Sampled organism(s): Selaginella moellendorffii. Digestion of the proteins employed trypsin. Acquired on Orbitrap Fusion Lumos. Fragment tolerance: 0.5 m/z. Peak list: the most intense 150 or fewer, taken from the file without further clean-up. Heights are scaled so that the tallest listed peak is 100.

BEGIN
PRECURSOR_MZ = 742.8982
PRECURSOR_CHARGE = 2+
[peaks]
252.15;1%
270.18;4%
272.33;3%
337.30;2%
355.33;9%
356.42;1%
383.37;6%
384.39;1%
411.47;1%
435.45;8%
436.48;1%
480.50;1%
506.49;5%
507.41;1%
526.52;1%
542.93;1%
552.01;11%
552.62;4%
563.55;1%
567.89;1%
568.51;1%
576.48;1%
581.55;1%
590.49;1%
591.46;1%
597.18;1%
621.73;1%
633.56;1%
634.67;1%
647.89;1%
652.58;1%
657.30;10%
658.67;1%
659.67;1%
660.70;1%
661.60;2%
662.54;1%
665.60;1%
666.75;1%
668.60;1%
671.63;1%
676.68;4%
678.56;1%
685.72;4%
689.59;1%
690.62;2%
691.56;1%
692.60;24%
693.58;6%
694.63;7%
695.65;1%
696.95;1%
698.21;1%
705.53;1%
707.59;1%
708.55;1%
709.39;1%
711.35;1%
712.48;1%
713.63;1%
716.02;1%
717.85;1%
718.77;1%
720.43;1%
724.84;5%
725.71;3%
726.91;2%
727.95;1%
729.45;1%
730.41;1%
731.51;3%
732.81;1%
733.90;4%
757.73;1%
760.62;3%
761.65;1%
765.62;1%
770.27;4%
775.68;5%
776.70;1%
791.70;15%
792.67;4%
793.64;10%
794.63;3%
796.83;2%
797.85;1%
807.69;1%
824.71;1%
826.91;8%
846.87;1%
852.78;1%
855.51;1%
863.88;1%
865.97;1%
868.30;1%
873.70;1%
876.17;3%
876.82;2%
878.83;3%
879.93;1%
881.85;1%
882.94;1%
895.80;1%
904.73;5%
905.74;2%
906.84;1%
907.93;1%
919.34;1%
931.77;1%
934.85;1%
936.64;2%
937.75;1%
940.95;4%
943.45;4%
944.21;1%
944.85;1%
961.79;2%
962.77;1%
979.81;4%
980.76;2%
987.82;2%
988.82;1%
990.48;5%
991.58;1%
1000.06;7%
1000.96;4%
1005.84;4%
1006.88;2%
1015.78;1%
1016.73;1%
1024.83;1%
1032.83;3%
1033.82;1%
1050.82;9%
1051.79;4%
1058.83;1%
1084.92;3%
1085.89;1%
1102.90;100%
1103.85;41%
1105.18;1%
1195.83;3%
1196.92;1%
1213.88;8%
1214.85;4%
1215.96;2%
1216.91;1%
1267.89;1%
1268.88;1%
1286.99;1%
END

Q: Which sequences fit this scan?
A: DGPLPTLVWAYPR (confidence 0.99)

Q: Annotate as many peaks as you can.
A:
y2 272.33
a4 355.33
b4 383.37
b4 isotope 384.39
y3 435.45
y3 isotope 436.48
y4 506.49
y4 isotope 507.41
y9++ 552.01
y11++ 657.30
y12++ 685.72
y5 692.60
y5 isotope 693.58
b7 694.63
b7 isotope 695.65
b8-H2O 775.68
b8-H2O isotope 776.70
y6 791.70
y6 isotope 792.67
b8 793.64
b8 isotope 794.63
y7 904.73
y7 isotope 905.74
b9 979.81
b9 isotope 980.76
y8 1005.84
y8 isotope 1006.88
b10-H2O 1032.83
b10-H2O isotope 1033.82
b10 1050.82
b10 isotope 1051.79
y9-H2O 1084.92
y9-H2O isotope 1085.89
y9 1102.90
y9 isotope 1103.85
b11-H2O 1195.83
b11-H2O isotope 1196.92
b11 1213.88
b11 isotope 1214.85